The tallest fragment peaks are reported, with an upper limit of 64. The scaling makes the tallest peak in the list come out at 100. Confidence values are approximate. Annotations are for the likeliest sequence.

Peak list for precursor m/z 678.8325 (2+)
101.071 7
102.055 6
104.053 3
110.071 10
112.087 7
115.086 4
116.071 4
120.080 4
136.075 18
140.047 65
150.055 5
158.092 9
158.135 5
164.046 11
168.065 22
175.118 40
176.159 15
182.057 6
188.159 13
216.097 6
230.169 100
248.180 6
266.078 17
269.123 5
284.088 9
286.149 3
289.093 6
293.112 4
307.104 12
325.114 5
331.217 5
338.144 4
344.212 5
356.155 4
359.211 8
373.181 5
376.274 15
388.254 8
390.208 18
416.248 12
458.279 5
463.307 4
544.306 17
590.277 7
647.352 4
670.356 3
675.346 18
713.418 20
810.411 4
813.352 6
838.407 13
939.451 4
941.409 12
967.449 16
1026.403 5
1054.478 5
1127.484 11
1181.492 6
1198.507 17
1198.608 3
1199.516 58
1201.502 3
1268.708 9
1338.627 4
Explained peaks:
175.118  y_1
390.208  y_3
813.352  y_6
941.409  y_7
416.248  b_1
544.306  b_2
675.346  b_3
838.407  b_4
967.449  b_5
1054.478  b_6
158.092  y_1-17
286.149  y_2-17
373.181  y_3-17
388.254  a_1
647.352  a_3
810.411  a_4
939.451  a_5
101.071  imm. Q
102.055  imm. E
104.053  imm. M
112.087  imm. R-17
136.075  imm. Y
230.169  whole tag
Potential peptides:
1) (tmt)-WQMYESQR, probability 0.99
Formula: C57[13C]4H90N15[15N]O17S
Theoretical neutral mass: 1355.6495 Da
Precursor error: +0.7 ppm
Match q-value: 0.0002
Organism: Nematostella vectensis
Order not shown by the fragments: none

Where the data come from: Organism of origin: Nematostella vectensis. The sample: material: decellularized mesoglea (extracellular matrix). Proteins were digested with trypsin. Spectra were acquired on Q Exactive.